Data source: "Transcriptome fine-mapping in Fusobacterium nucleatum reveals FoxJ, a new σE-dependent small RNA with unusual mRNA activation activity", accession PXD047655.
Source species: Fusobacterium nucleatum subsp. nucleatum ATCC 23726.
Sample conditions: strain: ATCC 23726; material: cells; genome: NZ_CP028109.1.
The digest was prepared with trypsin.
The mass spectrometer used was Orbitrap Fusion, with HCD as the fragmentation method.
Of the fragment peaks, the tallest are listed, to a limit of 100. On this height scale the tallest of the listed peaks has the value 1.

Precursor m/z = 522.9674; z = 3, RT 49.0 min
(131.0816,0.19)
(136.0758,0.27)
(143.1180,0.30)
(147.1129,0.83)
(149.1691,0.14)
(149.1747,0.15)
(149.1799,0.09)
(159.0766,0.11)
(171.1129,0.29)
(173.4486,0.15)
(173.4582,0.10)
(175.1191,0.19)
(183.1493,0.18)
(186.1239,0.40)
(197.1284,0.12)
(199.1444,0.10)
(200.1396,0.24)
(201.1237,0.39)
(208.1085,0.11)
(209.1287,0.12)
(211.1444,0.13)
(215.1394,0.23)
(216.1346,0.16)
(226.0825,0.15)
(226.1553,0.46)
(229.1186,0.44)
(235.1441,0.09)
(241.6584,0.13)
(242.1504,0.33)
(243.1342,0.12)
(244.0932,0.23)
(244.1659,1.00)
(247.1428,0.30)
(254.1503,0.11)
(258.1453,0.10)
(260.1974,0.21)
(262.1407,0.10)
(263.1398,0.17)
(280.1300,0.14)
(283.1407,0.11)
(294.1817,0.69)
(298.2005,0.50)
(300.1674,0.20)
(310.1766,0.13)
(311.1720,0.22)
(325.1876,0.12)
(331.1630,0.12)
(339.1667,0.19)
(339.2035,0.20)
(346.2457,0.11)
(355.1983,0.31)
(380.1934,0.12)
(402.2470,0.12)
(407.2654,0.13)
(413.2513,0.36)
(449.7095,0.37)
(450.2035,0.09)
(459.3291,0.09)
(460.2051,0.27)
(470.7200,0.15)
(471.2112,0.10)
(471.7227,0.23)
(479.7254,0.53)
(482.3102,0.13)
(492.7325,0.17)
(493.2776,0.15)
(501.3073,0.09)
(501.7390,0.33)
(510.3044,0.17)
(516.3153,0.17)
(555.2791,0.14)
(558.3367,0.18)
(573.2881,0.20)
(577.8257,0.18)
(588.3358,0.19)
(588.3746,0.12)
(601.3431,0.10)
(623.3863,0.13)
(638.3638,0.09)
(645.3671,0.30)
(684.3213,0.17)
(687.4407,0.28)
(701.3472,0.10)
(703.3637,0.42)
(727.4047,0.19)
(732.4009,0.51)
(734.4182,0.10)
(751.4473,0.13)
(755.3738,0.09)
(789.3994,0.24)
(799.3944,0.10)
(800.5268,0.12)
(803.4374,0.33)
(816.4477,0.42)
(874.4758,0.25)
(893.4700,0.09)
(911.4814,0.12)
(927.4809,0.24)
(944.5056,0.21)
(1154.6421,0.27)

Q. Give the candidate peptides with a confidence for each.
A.
  IGKNPLQIDSKEPK: 0.99

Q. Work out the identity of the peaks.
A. 143.1180 -> a2; 147.1129 -> y1; 171.1129 -> b2; 226.1553 -> y2-H2O; 242.1504 -> y4-H2O^2+; 244.1659 -> y2; 247.1428 -> b5-NH3^2+; 300.1674 -> int GKN; 325.1876 -> int NPL; 331.1630 -> int DSK; 339.2035 -> int PLQ; 355.1983 -> y3-H2O; 413.2513 -> b4; 460.2051 -> int DSKE; 482.3102 -> a5; 493.2776 -> b5-NH3; 501.3073 -> y4; 510.3044 -> b5; 577.8257 -> y10^2+; 588.3358 -> y5; 623.3863 -> b6; 703.3637 -> y6; 727.4047 -> y13^2+; 734.4182 -> b7-NH3; 751.4473 -> b7; 816.4477 -> y7; 927.4809 -> y8-NH3; 944.5056 -> y8; 1154.6421 -> y10

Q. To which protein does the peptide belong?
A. Pyruvate synthase (HMPREF3221_01641, A0A133NR24), residues 654 to 667; the same sequence is also encoded elsewhere (other genes: 1).

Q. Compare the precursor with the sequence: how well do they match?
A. Compared with the calculated m/z (522.9665), the error amounts to +1.7 ppm.

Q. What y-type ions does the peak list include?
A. y1, y2, y4, y5, y6, y7, y8, y10 and y13.